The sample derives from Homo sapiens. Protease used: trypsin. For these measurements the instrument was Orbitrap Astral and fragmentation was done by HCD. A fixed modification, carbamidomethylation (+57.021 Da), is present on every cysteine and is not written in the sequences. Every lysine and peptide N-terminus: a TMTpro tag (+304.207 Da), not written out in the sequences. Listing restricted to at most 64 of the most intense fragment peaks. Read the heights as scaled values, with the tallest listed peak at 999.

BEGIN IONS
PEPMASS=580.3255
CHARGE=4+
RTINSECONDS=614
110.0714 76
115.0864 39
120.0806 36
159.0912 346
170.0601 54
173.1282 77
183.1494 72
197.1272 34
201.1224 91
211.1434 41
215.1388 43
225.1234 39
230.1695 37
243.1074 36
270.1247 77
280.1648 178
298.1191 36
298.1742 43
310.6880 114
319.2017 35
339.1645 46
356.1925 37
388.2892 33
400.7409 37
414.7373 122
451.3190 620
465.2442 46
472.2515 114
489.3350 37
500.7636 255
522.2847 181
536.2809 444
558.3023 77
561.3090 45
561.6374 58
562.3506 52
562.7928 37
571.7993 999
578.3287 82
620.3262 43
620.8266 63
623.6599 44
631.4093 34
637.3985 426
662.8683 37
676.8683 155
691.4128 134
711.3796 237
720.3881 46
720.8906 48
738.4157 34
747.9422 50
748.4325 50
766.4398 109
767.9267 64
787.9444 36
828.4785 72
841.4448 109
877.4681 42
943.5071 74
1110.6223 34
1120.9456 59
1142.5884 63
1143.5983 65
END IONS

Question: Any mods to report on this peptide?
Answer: Nope.

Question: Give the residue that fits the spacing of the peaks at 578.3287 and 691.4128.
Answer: Spacing 113.0841 -> leucine or isoleucine (L/I), residue mass 113.0841.

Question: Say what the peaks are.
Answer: 571.7993: b8^2+; 451.3190: y1; 536.2809: b7^2+; 637.3985: y2; 159.0912: imm W; 500.7636: b6^2+; 711.3796: b11-18^2+; 280.1648: internal PIS-18; 676.8683: b10^2+; 691.4128: b3; 414.7373: b4^2+; 472.2515: b5^2+; 310.6880: y2-17^2+; 766.4398: y3; 841.4448: b13^2+; 201.1224: internal IS; 578.3287: b2; 173.1282: internal IS-28; 110.0714: imm H; 828.4785: b4; 183.1494: internal PI-28; 1143.5983: b8 isotope; 767.9267: b12-18^2+; 1142.5884: b8; 620.8266: b9^2+ isotope; 748.4325: y3-18; 720.8906: b11^2+ isotope; 720.3881: b11^2+; 465.2442: b1; 620.3262: b9^2+; 298.1742: internal PIS; 211.1434: internal PI; 562.7928: b8-18^2+; 319.2017: y2^2+

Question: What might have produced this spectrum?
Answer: CLIHDGAAPISLEWK (0.99)

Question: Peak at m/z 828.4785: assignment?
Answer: The ion observed at m/z 828.4785 is b4. It represents the first 4 residues (CLIH), charge 1+.

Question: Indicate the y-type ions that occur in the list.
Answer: y1, y2 and y3.

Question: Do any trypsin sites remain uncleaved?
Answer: Zero.

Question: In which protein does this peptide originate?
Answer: Basement membrane-specific heparan sulfate proteoglycan core protein (HSPG2, P98160), residues 3043 to 3057.